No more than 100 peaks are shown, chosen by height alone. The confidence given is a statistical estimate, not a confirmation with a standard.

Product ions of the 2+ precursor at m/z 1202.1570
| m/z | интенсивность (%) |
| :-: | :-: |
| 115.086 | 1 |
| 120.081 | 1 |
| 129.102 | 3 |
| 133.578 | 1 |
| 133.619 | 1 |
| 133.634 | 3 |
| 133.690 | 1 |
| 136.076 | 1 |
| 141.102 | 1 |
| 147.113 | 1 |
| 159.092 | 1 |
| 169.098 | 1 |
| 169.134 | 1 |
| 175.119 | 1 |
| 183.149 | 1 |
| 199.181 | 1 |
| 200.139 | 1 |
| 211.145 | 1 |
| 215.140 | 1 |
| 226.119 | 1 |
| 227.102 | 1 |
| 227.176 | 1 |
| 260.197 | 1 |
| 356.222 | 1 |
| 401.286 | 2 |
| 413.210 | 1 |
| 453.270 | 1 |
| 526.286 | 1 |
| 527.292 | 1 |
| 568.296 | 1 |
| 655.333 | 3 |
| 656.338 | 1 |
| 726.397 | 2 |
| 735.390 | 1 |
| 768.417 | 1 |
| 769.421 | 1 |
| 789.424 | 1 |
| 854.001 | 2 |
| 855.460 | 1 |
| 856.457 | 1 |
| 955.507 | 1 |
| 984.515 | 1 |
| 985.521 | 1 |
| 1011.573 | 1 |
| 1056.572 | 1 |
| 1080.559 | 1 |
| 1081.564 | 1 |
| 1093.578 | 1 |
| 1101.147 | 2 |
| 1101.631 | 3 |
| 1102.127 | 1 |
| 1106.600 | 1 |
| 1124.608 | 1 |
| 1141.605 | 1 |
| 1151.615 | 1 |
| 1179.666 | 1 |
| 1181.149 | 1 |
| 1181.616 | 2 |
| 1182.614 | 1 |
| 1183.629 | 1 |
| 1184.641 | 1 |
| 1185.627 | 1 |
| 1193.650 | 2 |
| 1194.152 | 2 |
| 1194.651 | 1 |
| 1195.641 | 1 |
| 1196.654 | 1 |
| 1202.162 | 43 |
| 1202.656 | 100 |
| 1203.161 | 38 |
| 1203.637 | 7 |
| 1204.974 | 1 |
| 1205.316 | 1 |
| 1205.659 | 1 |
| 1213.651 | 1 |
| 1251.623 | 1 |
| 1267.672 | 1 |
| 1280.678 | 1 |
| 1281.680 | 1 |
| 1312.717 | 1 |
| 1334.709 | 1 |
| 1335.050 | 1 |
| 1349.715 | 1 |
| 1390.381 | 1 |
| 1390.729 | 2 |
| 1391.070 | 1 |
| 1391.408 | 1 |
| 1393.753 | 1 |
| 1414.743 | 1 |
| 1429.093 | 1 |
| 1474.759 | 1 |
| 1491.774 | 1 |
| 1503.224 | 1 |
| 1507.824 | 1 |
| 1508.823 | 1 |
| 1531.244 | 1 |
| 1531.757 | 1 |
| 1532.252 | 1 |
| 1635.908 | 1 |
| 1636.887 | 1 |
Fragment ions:
147.113	y1
260.197	y2
1080.559	y10
1181.616	y11
1280.678	y12
1393.753	y13
1507.824	y14
1635.908	y15
1101.147	y20²⁺
413.210	b4
526.286	b5
655.333	b6
768.417	b7
129.102	y1-H2O
1106.600	b10-NH3
1205.659	b11-NH3
1193.650	p-NH3²⁺
1202.162	p²⁺
356.222	int LLE
453.270	int PLLE
120.081	immonium F
527.292	b5 isotope
656.338	b6 isotope
769.421	b7 isotope
1081.564	y10 isotope
1182.614	y11 isotope
1194.152	p-NH3²⁺ isotope
1194.651	p-NH3²⁺ 2nd isotope
1202.656	p²⁺ isotope
1203.161	p²⁺ 2nd isotope
1281.680	y12 isotope
1508.823	y14 isotope
Suggested sequence: SDPLLEIKNLVTGFETESGLLK, confident, 99%
PTMs: none | Chemical formula: C108H179N25O36 | Calculated monoisotopic mass: 2402.2945 Da | Precursor error: +2.1 ppm | Intensity explained: 75% | Cleavages seen: 12 of 21 | Organism: Akkermansia muciniphila | Measured neutral mass: 2402.299 Da

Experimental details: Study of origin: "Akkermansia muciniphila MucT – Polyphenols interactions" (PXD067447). The origin of the sample is Akkermansia muciniphila ATCC BAA-835. Digestion: trypsin. For these measurements the instrument was Orbitrap Exploris 480 and fragmentation was done by HCD.